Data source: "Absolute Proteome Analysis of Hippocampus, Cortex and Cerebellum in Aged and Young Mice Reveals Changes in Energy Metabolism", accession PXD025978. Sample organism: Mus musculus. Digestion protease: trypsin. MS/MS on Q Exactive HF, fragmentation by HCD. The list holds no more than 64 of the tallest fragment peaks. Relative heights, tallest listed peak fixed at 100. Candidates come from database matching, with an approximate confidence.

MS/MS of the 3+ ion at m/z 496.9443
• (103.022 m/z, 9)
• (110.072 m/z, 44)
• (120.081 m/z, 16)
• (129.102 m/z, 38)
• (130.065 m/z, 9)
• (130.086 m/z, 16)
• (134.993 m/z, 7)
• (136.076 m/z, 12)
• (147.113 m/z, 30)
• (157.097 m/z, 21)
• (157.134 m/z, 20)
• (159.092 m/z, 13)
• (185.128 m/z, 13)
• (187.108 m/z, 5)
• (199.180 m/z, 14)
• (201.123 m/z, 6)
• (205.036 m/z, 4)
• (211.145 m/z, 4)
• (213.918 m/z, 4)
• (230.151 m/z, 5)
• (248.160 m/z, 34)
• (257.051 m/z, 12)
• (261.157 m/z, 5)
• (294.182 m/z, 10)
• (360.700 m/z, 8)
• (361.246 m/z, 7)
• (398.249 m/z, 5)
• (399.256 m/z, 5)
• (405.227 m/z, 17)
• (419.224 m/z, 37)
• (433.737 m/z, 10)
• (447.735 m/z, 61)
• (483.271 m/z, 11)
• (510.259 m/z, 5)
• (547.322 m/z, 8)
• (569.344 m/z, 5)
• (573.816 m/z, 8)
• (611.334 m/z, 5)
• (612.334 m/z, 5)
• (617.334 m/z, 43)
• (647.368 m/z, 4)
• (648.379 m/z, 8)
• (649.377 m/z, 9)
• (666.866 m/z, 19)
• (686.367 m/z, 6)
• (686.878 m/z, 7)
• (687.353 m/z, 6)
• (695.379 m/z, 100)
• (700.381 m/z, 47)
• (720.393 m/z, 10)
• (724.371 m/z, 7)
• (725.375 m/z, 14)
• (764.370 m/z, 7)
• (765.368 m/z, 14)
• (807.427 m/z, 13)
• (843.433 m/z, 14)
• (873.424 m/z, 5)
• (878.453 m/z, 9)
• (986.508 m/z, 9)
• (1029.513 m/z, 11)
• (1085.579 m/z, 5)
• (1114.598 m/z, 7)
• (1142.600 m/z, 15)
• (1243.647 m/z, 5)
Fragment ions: 129.102 is a2, 130.086 is y1-17, 147.113 is y1, 157.097 is b2, 159.092 is immonium W, 230.151 is y2-18, 248.160 is y2, 361.246 is y3, 547.322 is y4, 573.816 is y9^2+, 612.334 is b11-18^2+, 617.334 is y10^2+, 666.866 is y11^2+, 686.367 is y12-18^2+, 695.379 is y12^2+
Candidate: VGVSSRINEWLTK
Conf.: confident
Modifications: none
Molecular formula: C66H109N19O20
Theoretical neutral mass: 1487.8096 Da
Matched intensity: 37%
Bond coverage: 8 of 12
Protein match: Caldesmon 1 (Cald1, E9QA15)
Precursor neutral mass: 1487.811 Da
Residues whose order the peaks leave open: S5-E9